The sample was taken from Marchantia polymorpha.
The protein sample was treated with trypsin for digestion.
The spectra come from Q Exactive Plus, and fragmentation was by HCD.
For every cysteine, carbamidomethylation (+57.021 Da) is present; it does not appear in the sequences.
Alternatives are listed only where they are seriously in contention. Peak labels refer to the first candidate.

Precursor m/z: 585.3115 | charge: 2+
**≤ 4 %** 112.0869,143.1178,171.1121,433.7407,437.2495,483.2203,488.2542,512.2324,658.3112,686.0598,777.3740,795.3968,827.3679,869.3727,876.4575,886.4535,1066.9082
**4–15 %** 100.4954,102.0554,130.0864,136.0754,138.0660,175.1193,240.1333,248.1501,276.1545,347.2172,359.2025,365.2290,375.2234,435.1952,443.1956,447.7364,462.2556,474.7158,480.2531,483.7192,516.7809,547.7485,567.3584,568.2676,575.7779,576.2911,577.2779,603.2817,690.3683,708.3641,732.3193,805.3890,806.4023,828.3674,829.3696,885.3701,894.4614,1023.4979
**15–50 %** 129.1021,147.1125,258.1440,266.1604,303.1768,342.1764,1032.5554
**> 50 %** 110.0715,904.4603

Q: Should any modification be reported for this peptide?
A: No, there is none to report.

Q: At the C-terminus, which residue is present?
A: Lysine (K).

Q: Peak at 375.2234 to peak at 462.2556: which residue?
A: The spacing comes out at 87.0322. That corresponds to serine (S), residue mass 87.0320.

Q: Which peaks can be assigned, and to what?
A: 147.1125 is y1 +K, 276.1545 is y2 +E, 375.2234 is y3 +V, 462.2556 is y4 +S, 577.2779 is y5 +D, 690.3683 is y6 +I, 805.3890 is y7 +D, 904.4603 is y8 +V, 1032.5554 is y9 +K, 516.7809 is y9^2, 266.1604 is b2 +HK, 365.2290 is b3 +V, 480.2531 is b4 +D, 708.3641 is b6 +ID, 795.3968 is b7 +S, 894.4614 is b8 +V, 447.7364 is b8^2, 1023.4979 is b9 +E, 129.1021 is y1-H2O, 130.0864 is y1-NH3, 258.1440 is y2-H2O, 886.4535 is y8-H2O, 248.1501 is b2-H2O, 347.2172 is b3-H2O, 876.4575 is b8-H2O, 102.0554 is imm(E), 110.0715 is imm(H)

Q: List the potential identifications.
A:
1. HKVDIDSVEK (near certain)